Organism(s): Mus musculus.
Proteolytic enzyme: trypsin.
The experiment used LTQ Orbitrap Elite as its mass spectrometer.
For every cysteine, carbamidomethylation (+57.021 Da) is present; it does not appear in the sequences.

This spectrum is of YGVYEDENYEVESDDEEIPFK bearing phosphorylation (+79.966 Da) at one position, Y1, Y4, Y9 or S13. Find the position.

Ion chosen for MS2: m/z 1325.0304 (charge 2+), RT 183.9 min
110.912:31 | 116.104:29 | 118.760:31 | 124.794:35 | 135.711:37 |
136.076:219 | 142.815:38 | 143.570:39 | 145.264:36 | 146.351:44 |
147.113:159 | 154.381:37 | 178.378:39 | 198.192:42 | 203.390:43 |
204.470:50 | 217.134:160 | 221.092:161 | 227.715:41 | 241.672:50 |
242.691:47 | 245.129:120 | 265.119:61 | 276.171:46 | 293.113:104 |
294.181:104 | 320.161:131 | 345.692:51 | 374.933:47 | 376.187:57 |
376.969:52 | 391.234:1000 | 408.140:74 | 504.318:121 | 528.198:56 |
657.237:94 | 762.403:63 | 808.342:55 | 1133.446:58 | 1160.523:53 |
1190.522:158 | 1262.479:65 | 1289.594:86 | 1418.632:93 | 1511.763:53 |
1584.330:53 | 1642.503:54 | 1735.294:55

Ion evidence (b9 at 1133.446 and b10 at 1262.479) fits S13, not Y9. ion(s): b9 at 1133.446 and b10 at 1262.479 | fits: S13 | does not fit: Y4. The fragment evidence, b2 at 221.092, b3 at 320.161 and b10 at 1262.479, agrees with S13 but not with Y1. The modification is assigned to S13: YGVYEDENYEVES[Phospho]DDEEIPFK.

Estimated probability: 99%
Peak labels: 147.11 [y1] | 294.18 [y2] | 391.23 [y3] | 504.32 [y4] | 762.40 [y6] | 221.09 [b2] | 320.16 [b3] | 1133.45 [b9] | 1262.48 [b10] | 276.17 [y2-H2O] | 1190.52 [y10-H3PO4] | 1289.59 [y11-H3PO4] | 1418.63 [y12-H3PO4] | 217.13 [internal PF-CO] | 245.13 [internal PF] | 265.12 [internal YE-CO] | 293.11 [internal YE] | 408.14 [internal YED] | 136.08 [Imm-Y]